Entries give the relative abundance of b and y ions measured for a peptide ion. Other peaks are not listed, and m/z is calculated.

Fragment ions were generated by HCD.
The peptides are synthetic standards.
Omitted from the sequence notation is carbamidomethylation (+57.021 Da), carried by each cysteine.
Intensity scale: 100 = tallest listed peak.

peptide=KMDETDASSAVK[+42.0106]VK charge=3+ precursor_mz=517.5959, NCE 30
147.113 21 y1
246.181 17 y2
258.181 5 y4²⁺
360.647 3 b6²⁺
375.170 6 b3
396.166 5 b7²⁺
416.287 56 y3
439.682 5 b8²⁺
504.212 15 b4
515.355 100 y4
586.392 69 y5
605.260 11 b5
673.424 87 y6
720.287 90 b6
760.456 38 y7
791.324 57 b7
878.356 9 b8
965.388 13 b9
1036.425 6 b10

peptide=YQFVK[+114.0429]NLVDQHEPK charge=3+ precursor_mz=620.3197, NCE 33
147.113 12 y1
244.166 85 y2
292.129 100 b2
319.666 5 y5²⁺
373.208 7 y3
439.198 19 b3
504.269 5 b7²⁺
510.267 14 y4
638.326 24 y5
661.347 52 y10²⁺
710.881 24 y11²⁺
753.353 83 y6
780.404 7 b5
784.415 59 y12²⁺
848.444 10 y13²⁺
852.421 65 y7
965.505 23 y8
1007.531 6 b7
1079.548 62 y9
1321.686 15 y10

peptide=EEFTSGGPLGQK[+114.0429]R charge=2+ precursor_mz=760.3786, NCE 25
175.119 18 y1
259.092 34 b2
406.161 22 b3
406.741 6 y6²⁺
417.257 16 y2
435.251 4 y7²⁺
463.762 6 y8²⁺
507.209 11 b4
507.278 17 y9²⁺
545.315 14 y3
557.802 33 y10²⁺
594.241 6 b5
602.337 65 y4
631.336 85 y11²⁺
651.262 6 b6
695.857 6 y12²⁺
708.284 10 b7
715.421 6 y5
812.474 74 y6
869.495 54 y7
918.420 12 b9
926.517 93 y8
1013.549 100 y9
1103.500 4 b11
1114.596 55 y10
1261.665 14 y11
1345.638 6 b12

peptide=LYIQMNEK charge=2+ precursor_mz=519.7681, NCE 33
147.113 15 y1
261.123 4 y4²⁺
276.155 8 y2
277.155 46 b2
381.694 3 y6²⁺
390.198 27 y3
521.239 53 y4
649.297 46 y5
762.381 100 y6
763.381 43 b6
925.445 31 y7

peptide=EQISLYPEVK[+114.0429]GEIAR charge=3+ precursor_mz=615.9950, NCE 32
175.119 5 y1
246.156 3 y2
258.108 17 b2
359.240 5 y3
371.193 2 b3
394.225 6 y6²⁺
443.759 6 y7²⁺
488.283 3 y4
508.280 2 y8²⁺
545.304 35 y5
556.807 100 y9²⁺
571.309 1 b5
638.338 30 y10²⁺
734.372 2 b6
738.396 3 y12²⁺
787.442 22 y6
886.510 15 y7
1015.553 9 y8
1112.606 44 y9
1275.669 4 y10

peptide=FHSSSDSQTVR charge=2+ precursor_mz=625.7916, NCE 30
175.119 4 y1
285.135 73 b2
372.167 9 b3
552.257 41 y10²⁺
590.326 10 y5
661.258 1 b6
705.353 2 y6
792.385 7 y7
879.417 22 y8
966.449 100 y9

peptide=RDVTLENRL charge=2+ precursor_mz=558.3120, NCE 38
132.102 20 y1
272.135 57 b2
288.203 11 y2
371.204 11 b3
402.246 84 y3
472.251 27 b4
492.765 30 b8²⁺
531.289 16 y4
585.336 45 b5
644.373 15 y5
714.378 100 b6
745.420 32 y6
828.421 34 b7
844.489 53 y7
959.516 32 y8

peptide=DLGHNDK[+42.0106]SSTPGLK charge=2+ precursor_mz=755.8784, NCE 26
147.113 15 y1
229.118 2 b2
260.197 2 y2
317.218 6 y3
414.271 99 y4
423.199 30 b4
515.319 8 y5
537.242 15 b5
602.351 12 y6
613.312 72 y11²⁺
626.284 4 b12²⁺
641.823 100 y12²⁺
652.269 16 b6
682.826 3 b13²⁺
689.383 17 y7
698.365 75 y13²⁺
822.374 16 b7
859.488 17 y8
909.406 10 b8
974.515 23 y9
996.438 7 b9
1088.558 72 y10
1097.486 29 b10
1225.617 3 y11
1251.560 10 b12
1282.639 10 y12
1364.644 13 b13

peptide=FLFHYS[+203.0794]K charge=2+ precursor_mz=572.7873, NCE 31
147.113 6 y1
261.160 26 b2
408.228 2 b3
442.711 1 y5²⁺
545.287 74 b4
708.350 100 b5
884.415 15 y5

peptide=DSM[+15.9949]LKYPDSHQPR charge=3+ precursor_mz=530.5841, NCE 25
203.066 3 b2
269.148 10 y4²⁺
272.172 10 y2
312.664 100 y5²⁺
350.102 10 b3
400.230 14 y3
418.704 11 y7²⁺
463.186 4 b4
483.715 1 b8²⁺
500.236 19 y8²⁺
537.289 5 y4
564.283 15 y9²⁺
591.281 2 b5
595.761 5 b10²⁺
620.825 14 y10²⁺
624.321 5 y5
659.790 5 b11²⁺
694.343 7 y11²⁺
739.348 2 y6
754.344 6 b6
836.401 3 y7
966.424 15 b8
1053.456 1 b9

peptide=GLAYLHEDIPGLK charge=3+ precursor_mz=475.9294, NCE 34
147.113 26 y1
171.113 41 b2
207.639 1 y4²⁺
242.150 5 b3
260.197 10 y2
317.218 8 y3
414.271 80 y4
454.745 100 y8²⁺
511.287 25 y9²⁺
527.355 17 y5
592.819 14 y10²⁺
628.338 36 y11²⁺
642.382 15 y6
771.425 42 y7
908.484 33 y8
1021.568 8 y9
1109.563 2 b10

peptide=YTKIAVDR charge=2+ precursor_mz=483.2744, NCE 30
175.119 23 y1
265.118 16 b2
290.146 4 y2
351.219 49 y6²⁺
389.214 12 y3
393.213 8 b3
401.743 24 y7²⁺
460.251 85 y4
506.297 13 b4
573.336 100 y5
577.334 3 b5
701.430 58 y6
802.478 18 y7